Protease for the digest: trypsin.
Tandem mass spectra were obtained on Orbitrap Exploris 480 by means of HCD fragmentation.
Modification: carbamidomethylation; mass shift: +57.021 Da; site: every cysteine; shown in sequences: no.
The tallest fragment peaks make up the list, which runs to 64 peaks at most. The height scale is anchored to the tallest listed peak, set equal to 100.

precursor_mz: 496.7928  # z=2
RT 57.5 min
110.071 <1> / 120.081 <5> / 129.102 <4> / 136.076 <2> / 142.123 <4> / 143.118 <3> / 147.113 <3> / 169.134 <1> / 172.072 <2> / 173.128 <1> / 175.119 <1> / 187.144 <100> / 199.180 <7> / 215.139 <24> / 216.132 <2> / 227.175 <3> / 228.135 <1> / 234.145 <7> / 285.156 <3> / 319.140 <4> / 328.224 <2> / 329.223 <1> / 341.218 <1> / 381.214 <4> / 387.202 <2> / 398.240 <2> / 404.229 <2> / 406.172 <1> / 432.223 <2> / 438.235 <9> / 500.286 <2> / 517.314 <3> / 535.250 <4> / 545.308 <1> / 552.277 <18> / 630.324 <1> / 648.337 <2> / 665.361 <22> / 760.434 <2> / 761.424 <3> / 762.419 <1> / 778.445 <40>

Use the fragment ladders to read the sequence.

The precursor has m/z 496.7928 and charge 2+, which gives a neutral mass of 991.571 Da.

Here is the y series, read from the C-terminus and starting from water plus a proton (19.018):
y1 147.113: +128.095 = K
y2 234.145: +87.032 = S
y3 381.214: +147.069 = F
y4 438.235: +57.021 = G
y5 552.277: +114.042 = N
y6 665.361: +113.084 = L/I
y7 778.445: +113.084 = L/I
From: last y ion; to: whole peptide (MH+); difference: 214.13 = tentatively L/I + T, order unknown

Start at 1.007 (a proton) and follow the b series from the N-terminus:
b2 215.139: +214.132 = tentatively L/I + T, order unknown
b3 328.224: +113.085 = L/I

Together the steps give <gap 214.132>LLNGFSK, with each open stretch written as its mass. Leu and Ile weigh the same, so both are written L.

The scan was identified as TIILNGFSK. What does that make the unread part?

TI weighs 214.132, for the gap of 214.132.
Its calculated mass is 991.570 Da, and the precursor gives 991.571.

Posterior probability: 0.99
Ions assigned: a2 = 187.144, y7 = 778.445, b2 = 215.139, y6 = 665.361, y5 = 552.277, y4 = 438.235, y2 = 234.145, int(II-CO) = 199.180, F immonium = 120.081, y3 = 381.214, int(NGF) = 319.140, y1-H2O = 129.102, y5-NH3 = 535.250, int(II) = 227.175, y1 = 147.113, int(LNG) = 285.156, y7-NH3 = 761.424, int(ILNG) = 398.240, y6-NH3 = 648.337, int(LNGF) = 432.223, int(NG) = 172.072, b3 = 328.224, y2-H2O = 216.132, y7-H2O = 760.434, int(LN) = 228.135, int(NGFS) = 406.172, int(ILN) = 341.218